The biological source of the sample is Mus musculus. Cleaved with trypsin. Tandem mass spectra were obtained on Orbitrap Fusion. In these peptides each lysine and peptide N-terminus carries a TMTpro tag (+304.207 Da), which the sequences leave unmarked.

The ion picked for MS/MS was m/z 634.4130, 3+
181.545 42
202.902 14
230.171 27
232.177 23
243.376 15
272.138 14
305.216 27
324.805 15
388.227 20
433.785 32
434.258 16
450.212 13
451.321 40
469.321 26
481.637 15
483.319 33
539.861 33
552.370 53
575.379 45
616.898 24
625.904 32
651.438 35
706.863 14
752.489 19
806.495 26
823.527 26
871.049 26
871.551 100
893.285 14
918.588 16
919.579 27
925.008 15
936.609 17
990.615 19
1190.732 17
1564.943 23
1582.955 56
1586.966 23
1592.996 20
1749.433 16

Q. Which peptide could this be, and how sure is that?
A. EKVLATVTK
P(correct): 99%

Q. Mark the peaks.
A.
ion	m/z
whole tag	305.216
b(2)²⁺	433.785
b(1)	434.258
y(1)	451.321
b(3)²⁺	483.319
b(4)²⁺	539.861
y(2)	552.370
b(5)²⁺	575.379
b(6)-H2O²⁺	616.898
b(6)²⁺	625.904
y(3)	651.438
y(4)	752.489
y(5)-NH3	806.495
y(5)	823.527
y(6)-NH3	919.579
y(6)	936.609